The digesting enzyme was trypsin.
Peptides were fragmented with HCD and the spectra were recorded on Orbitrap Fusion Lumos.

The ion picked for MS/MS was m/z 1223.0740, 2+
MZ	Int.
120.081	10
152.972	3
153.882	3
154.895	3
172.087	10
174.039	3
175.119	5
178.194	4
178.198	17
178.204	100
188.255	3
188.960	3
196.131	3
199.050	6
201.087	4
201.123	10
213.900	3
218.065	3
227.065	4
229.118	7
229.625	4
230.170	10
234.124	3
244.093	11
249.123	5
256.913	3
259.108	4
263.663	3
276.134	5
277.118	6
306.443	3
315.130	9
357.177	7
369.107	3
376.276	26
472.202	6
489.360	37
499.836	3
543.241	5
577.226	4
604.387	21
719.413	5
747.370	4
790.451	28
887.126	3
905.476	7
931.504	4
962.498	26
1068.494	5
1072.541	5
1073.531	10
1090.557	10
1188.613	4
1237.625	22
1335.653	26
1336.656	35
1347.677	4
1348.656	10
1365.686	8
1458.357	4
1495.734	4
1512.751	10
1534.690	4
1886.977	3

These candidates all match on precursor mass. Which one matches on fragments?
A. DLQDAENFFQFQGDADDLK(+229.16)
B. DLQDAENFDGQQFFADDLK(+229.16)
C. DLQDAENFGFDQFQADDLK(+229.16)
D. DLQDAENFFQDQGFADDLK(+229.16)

Choice A, DLQDAENFFQFQGDADDLK(+229.16). Matches among the b and y ions: 15 for A, 10 for B, 10 for C and 12 for D.

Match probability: 0.99
Annotated peaks:
120.081  imm. F
201.087  internal-AE
201.123  a2
229.118  b2
230.170  whole tag
244.093  internal-QD
276.134  internal-FQ
315.130  internal-QDA
357.177  b3
376.276  y1
472.202  b4
489.360  y2
543.241  b5
604.387  y3
719.413  y4
790.451  y5
905.476  y6
962.498  y7
1072.541  y8-H2O
1073.531  y8-NH3
1090.557  y8
1237.625  y9
1347.677  y10-H2O
1348.656  y10-NH3
1365.686  y10
1495.734  y11-NH3
1512.751  y11